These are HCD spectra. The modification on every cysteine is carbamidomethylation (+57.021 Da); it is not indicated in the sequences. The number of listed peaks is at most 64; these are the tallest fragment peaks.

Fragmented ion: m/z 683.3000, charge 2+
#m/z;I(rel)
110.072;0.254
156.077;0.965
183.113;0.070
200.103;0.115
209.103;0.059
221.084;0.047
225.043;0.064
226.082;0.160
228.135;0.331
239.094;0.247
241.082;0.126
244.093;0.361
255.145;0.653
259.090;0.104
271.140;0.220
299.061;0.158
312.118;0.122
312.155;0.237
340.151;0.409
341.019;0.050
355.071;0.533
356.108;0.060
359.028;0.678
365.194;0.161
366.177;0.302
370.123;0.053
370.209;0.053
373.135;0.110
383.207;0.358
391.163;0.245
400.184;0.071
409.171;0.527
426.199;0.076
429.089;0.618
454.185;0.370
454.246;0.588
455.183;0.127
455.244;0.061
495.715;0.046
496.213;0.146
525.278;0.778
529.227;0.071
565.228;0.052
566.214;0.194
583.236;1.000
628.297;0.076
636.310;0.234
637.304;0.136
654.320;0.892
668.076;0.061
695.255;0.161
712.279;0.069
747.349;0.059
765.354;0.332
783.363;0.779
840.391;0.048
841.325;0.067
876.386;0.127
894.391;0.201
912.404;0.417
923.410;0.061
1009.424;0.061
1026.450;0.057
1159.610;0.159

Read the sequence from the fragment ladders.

Given a precursor m/z of 683.3000 and a charge of 2+, the neutral mass equals 1364.585 Da.

From a start of water plus a proton (19.018), the y ions read from the C-terminal end:
y1 156.077: +137.059 = H
y2 255.145: +99.068 = V
y3 383.207: +128.062 = Q
y4 454.246: +71.039 = A
y5 525.278: +71.032 = A
y6 654.320: +129.042 = E
y7 783.363: +129.043 = E
y8 912.404: +129.041 = E
y9 1026.450: +114.046 = N
Delta (MH+ - last y): 339.14 = a gap, not read here

b-ion ladder, read starting at the N-terminus, from a single proton (1.007):
b? 340.151: +339.144 = a gap, not read here
b? 583.236: +243.085 = maybe D + Q, or E + N, or G + W; order not shown
b? 712.279: +129.043 = E
b? 841.325: +129.046 = E

Putting the steps together: (339.144 Da)NEEEAAQVH. This is not a full sequence.

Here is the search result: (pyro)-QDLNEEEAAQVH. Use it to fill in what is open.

(pyro)-QDL weighs 339.143, for the gap of 339.144.
The peptide's calculated mass is 1364.584 Da.

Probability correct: 99%
Labelled peaks:
- H immonium, 110.072
- y1, 156.077
- int. AQ, 200.103
- int. NE-H2O, 226.082
- int. LN, 228.135
- int. EE-H2O, 241.082
- int. NE, 244.093
- y2, 255.145
- int. EE, 259.090
- int. AAQ, 271.140
- a3, 312.155
- b3, 340.151
- y3-H2O, 365.194
- y3-NH3, 366.177
- int. AAQV, 370.209
- int. NEE, 373.135
- y3, 383.207
- int. EAAQ, 400.184
- y4, 454.246
- y5, 525.278
- b5-H2O, 565.228
- b5-NH3, 566.214
- b5, 583.236
- y6-H2O, 636.310
- y6, 654.320
- b6-NH3, 695.255
- b6, 712.279
- y7-H2O, 765.354
- y7, 783.363
- b7, 841.325
- y8-H2O, 894.391
- y8, 912.404
- y9-NH3, 1009.424
- y9, 1026.450